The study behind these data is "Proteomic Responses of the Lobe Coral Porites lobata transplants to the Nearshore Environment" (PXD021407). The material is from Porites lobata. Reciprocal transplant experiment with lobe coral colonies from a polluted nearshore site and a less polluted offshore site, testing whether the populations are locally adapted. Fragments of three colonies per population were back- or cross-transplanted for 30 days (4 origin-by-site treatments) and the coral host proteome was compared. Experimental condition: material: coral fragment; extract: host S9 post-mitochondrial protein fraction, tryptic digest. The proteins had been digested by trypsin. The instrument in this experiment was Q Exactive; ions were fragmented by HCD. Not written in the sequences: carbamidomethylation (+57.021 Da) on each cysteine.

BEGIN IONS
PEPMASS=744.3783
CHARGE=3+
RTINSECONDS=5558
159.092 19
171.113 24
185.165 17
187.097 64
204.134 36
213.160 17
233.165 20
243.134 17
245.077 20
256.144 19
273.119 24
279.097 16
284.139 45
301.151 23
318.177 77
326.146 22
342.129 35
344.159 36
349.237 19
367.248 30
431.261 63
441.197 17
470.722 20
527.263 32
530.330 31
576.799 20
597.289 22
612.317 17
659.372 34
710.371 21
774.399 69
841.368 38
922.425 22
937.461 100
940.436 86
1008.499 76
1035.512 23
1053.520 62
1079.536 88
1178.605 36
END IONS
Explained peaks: 204.134 (y2) | 318.177 (y3) | 431.261 (y4) | 530.330 (y5) | 659.372 (y6) | 774.399 (y7) | 937.461 (y8) | 1008.499 (y9) | 1079.536 (y10) | 1178.605 (y11) | 273.119 (b4) | 344.159 (b5) | 841.368 (b10) | 940.436 (b11) | 1053.520 (b12) | 301.151 (y3-NH3) | 326.146 (b5-H2O) | 922.425 (b11-H2O) | 1035.512 (b12-H2O) | 171.113 (internal VA) | 185.165 (internal VL-CO) | 213.160 (internal VL) | 245.077 (internal ED) | 279.097 (internal YD) | 342.129 (internal PED) | 441.197 (internal PEDV) | 597.289 (internal PEDVGV)
Candidates, best first:
1. ASGGAPEDVGVLVAAYDEVLNGK (confidence 0.99)
PTMs: none
Molecular formula: C97H155N25O35
Calculated mass: 2230.1117 Da
Precursor error: +0.6 ppm
Intensity explained: 76%
Cleavages seen: 14 of 22
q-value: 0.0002
Source protein: Adenylyl cyclase-associated protein (PLOB_00029836, A0ABN8NUV2)
Measured neutral mass: 2230.113 Da